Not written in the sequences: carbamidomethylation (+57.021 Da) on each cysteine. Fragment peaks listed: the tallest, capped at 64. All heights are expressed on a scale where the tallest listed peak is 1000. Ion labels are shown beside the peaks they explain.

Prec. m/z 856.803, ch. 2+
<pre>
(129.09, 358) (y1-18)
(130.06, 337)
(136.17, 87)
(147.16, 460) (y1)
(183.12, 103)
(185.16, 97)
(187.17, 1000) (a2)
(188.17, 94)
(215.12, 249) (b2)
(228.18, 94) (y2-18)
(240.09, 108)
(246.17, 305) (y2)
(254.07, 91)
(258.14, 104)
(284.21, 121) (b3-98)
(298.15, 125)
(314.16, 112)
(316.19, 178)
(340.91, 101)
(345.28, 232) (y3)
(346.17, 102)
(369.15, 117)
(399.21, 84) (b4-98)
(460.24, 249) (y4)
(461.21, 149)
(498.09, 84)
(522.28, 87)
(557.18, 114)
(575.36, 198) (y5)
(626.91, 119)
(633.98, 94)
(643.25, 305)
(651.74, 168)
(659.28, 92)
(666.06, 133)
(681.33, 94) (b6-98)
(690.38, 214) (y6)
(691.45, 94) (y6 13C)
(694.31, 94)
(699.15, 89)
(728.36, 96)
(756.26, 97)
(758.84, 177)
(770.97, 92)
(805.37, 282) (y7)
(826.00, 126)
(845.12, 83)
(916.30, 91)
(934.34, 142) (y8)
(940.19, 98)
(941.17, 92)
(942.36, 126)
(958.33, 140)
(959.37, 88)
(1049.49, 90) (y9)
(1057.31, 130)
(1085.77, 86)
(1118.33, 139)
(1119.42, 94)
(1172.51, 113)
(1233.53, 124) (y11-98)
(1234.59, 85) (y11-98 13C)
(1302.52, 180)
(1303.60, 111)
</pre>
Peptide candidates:
1) TLS(+79.97)DS(+79.97)DEDDDDVVK, probability 90%
2) T(+79.97)LSDS(+79.97)DEDDDDVVK, probability 5%
PTMs: phosphorylation on S3 and phosphorylation on S5
Formula: C61H99N15O38P2
Calculated monoisotopic mass: 1711.5751 Da
Intensity explained: 45%
Bond coverage: 10 of 13
Protein match: RNA polymerase-associated protein CTR9 (CTR9, P89105)
Species: Saccharomyces cerevisiae
Observed mass: 1711.591 Da
Residues whose order the peaks leave open: T1-L2, S3-S5

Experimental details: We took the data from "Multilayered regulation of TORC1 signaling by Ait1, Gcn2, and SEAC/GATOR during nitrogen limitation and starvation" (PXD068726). Material from Saccharomyces cerevisiae was analysed. Proteins reduced/alkylated (TCEP, iodoacetamide), digested with LysC then trypsin, C18 desalted, phosphopeptides enriched with Ti(IV)-IMAC (flow-through kept for total protein); label-free LC-MS/MS on Orbitrap Fusion Lumos. Digestion of the proteins employed trypsin. Analysis was carried out on Orbitrap Fusion Lumos. Fragment m/z values are accurate only to about 0.5.